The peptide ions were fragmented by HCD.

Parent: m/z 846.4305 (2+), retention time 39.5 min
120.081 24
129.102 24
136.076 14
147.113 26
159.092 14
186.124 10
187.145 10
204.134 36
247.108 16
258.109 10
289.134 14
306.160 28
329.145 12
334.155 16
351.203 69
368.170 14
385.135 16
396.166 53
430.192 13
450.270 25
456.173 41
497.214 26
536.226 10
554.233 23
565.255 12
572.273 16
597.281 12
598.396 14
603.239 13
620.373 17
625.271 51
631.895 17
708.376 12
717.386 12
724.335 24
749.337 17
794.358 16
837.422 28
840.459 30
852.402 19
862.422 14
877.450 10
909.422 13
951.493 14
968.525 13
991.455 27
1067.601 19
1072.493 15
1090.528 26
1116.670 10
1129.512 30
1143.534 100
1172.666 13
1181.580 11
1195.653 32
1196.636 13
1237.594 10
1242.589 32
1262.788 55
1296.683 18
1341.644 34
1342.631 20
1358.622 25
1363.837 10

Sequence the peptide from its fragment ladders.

A precursor at m/z 846.4305 with charge 2+ means a neutral mass of 1690.846 Da.

Beginning at water plus a proton (19.018), read the y ions from the C-terminus:
y1 147.113: +128.095 = K
y2 204.134: +57.021 = G
y3 351.203: +147.069 = F
y4 450.270: +99.067 = V
y6 620.373: +170.103 = a mass that would fit A + V, or G + L/I
y8 840.459: +220.086 = a mass that would fit G + Y
y9 968.525: +128.066 = Q
y10 1067.601: +99.076 = V
y? 1195.653: +128.052 = a mass that would fit Q, or A + G
y? 1296.683: +101.030 = T
Difference between MH+ and the last y ion: 395.17 = a stretch that the mass alone does not identify

b series, reading in from the N-terminus, initial value a proton (1.007):
b? 396.166: +395.159 = a stretch that the mass alone does not identify
b? 497.214: +101.048 = T
b? 554.233: +57.019 = G
b? 625.271: +71.038 = A
b? 724.335: +99.064 = V
b? 852.402: +128.067 = Q
b? 909.422: +57.020 = G
b? 1072.493: +163.071 = Y
b? 1129.512: +57.019 = G
b? 1242.589: +113.077 = L/I
b? 1341.644: +99.055 = V
What remains between the final b ion and the whole peptide (MH+, less water)? 332.20 = a stretch that the mass alone does not identify

These steps get as far as <gap 395.159>TGAVQGYGLVFGK, leaving the gaps open. Read L as L or I.

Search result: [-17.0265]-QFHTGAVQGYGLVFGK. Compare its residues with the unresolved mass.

The gap of 395.159 is [-17.0265]-QFH, calculated 395.159.
Calculated mass 1690.847 Da; observed 1690.846 Da.

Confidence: 0.99
Peaks accounted for:
| m/z | ion |
|---|---|
| 147.113 | y1 |
| 204.134 | y2 |
| 351.203 | y3 |
| 450.270 | y4 |
| 620.373 | y6 |
| 840.459 | y8 |
| 968.525 | y9 |
| 1067.601 | y10 |
| 1195.653 | y12 |
| 1296.683 | y13 |
| 717.386 | y14^2 |
| 396.166 | b3 |
| 497.214 | b4 |
| 554.233 | b5 |
| 625.271 | b6 |
| 724.335 | b7 |
| 852.402 | b8 |
| 909.422 | b9 |
| 1072.493 | b10 |
| 1129.512 | b11 |
| 565.255 | b11^2 |
| 1242.589 | b12 |
| 1341.644 | b13 |
| 129.102 | y1-H2O |
| 186.124 | y2-H2O |
| 951.493 | y9-NH3 |
| 708.376 | y14-H2O^2 |
| 536.226 | b5-H2O |
| 368.170 | a3 |
| 597.281 | a6 |
| 837.422 | parent-H2O^2 |
| 120.081 | F immonium |
| 136.076 | Y immonium |